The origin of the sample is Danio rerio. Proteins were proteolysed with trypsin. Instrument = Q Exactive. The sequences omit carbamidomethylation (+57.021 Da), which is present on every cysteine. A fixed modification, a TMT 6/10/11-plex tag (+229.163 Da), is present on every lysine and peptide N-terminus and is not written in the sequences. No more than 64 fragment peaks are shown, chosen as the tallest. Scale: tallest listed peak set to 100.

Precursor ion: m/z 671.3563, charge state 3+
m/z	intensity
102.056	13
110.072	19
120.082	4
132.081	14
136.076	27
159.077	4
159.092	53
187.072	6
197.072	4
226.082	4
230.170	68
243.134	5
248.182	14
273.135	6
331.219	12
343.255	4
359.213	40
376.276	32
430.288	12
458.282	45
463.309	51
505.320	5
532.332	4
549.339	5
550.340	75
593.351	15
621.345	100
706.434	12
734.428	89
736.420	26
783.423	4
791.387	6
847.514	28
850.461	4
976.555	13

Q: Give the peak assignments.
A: 376.276 = y1 +K, 463.309 = y2 +S, 550.340 = y3 +S, 736.420 = y4 +W, 850.461 = y5 +N, 359.213 = b1 +E, 458.282 = b2 +V, 621.345 = b3 +Y, 734.428 = b4 +L, 847.514 = b5 +L, 976.555 = b6 +E, 532.332 = y3-H2O, 331.219 = a1, 430.288 = a2, 593.351 = a3, 706.434 = a4, 159.077 = int EG-CO, 187.072 = int EG, 243.134 = int LE, 102.056 = imm(E), 136.076 = imm(Y), 159.092 = imm(W), 230.170 = intact tag

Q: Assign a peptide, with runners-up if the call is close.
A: EVYLLEGENWSSK [90%]

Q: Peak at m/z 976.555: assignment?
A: The signal at m/z 976.555 corresponds to b6, namely the first 6 residues (EVYLLE), charge 1+.

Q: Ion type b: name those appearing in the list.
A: b1, b2, b3, b4, b5 and b6.